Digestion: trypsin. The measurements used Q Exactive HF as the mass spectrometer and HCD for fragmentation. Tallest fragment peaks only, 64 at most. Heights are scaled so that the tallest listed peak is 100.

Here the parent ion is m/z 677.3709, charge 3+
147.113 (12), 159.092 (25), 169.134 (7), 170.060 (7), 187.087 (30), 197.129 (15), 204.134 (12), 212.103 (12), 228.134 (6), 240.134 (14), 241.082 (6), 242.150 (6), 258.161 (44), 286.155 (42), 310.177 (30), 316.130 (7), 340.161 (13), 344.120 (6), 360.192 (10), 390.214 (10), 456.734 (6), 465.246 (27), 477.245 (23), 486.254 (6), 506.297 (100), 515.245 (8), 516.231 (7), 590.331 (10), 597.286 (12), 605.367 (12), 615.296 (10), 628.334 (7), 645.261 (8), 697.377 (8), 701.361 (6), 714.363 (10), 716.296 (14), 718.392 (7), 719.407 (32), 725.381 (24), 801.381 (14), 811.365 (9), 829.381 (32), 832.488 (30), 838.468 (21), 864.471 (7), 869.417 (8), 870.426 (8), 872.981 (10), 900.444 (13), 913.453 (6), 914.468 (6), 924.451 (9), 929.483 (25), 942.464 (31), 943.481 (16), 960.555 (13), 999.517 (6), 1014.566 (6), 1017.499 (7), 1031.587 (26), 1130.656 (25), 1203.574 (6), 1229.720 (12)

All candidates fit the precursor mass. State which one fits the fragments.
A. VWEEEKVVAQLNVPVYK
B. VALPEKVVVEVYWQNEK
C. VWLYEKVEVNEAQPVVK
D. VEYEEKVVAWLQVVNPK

VWEEEKVVAQLNVPVYK, option A.

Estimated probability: 0.99
Fragment assignments:
y(1)	147.11
y(2)	310.18
y(4)	506.30
y(5)	605.37
y(6)	719.41
y(7)	832.49
y(8)	960.56
y(9)	1031.59
y(10)	1130.66
y(11)	1229.72
y(15)++	872.98
b(2)	286.16
b(6)	801.38
b(7)	900.44
b(8)	999.52
y(9)-NH3	1014.57
y(15)-NH3++	864.47
a(2)	258.16
int VP-CO	169.13
int VP	197.13
int LN	228.13
int QL	242.15
int WE	316.13
int PVY	360.19
int EEKV	486.25
int EEEK	516.23
imm(W)	159.09